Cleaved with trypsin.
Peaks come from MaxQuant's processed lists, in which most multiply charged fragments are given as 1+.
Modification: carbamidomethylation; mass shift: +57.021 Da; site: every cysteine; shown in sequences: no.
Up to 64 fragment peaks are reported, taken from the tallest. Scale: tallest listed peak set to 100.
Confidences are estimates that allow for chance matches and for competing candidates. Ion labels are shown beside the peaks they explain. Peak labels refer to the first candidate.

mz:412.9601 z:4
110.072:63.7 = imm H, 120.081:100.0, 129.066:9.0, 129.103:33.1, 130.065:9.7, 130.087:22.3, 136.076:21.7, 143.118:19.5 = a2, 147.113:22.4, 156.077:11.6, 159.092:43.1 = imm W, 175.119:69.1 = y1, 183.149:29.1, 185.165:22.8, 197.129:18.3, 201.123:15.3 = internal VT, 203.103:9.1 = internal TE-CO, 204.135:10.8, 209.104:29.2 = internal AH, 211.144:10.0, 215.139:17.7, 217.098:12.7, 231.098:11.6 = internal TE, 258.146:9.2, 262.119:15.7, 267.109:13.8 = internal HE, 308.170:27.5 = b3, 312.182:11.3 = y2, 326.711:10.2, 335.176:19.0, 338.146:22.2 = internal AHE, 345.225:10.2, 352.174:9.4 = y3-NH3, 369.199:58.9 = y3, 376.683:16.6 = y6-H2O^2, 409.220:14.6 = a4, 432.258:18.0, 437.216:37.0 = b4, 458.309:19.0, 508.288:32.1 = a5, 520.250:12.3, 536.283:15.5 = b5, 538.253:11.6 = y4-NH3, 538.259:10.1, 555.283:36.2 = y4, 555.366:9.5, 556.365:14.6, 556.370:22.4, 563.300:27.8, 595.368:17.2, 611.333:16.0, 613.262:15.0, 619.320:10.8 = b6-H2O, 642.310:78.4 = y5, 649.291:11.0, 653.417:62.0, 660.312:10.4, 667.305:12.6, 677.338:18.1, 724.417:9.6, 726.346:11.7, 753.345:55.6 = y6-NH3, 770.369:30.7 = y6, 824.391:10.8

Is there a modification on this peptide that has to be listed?
No modifications to list.

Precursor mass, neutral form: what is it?
1647.811 Da, the result of (m/z minus 1.00728) times 4.

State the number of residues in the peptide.
14 amino acid residues.

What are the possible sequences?
VAHEVTEIQSWGHR, probability 0.99

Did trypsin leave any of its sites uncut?
Missed cleavages: none.